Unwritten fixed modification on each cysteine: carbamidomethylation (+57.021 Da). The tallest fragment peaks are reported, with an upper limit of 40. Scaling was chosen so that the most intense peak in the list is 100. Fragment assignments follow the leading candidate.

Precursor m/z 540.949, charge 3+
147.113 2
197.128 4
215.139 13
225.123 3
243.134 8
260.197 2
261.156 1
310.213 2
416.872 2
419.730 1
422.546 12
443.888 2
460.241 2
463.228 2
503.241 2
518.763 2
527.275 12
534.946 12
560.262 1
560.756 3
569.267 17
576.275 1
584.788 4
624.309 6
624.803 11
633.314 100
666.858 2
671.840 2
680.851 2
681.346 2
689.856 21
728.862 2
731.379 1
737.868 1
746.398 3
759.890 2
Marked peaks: 147.113 (y1 +K); 261.156 (y2 +N); 527.275 (y8(2+)); 584.788 (y9(2+) +D); 633.314 (y10(2+) +P); 422.546 (y10(3+)); 689.856 (y11(2+) +I); 460.241 (y11(3+)); 746.398 (y12(2+) +L); 243.134 (b2 +EL); 680.851 (b11(2+)); 737.868 (b12(2+) +N); 518.763 (y8-17(2+)); 576.275 (y9-17(2+)); 624.309 (y10-18(2+)); 624.803 (y10-17(2+)); 681.346 (y11-17(2+)); 225.123 (b2-18); 671.840 (b11-18(2+)); 728.862 (b12-18(2+)); 215.139 (a2); 534.946 (precursor-18(3+))
Peptide: ELIPDTSRRYENK, probability 50%; else ELLPDTSRRYENK, probability 50%
These differ only by I and L, which have the same mass.
Measured neutral mass: 1619.825 Da

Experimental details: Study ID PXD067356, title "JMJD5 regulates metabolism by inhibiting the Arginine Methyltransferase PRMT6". Species listed for the study: Homo sapiens and Mus musculus. Sample conditions: genotype: JMJD5 catalytically dead mutant. Proteins were subjected to digestion with trypsin. The instrument in this experiment was Orbitrap Fusion Lumos; ions were fragmented by HCD.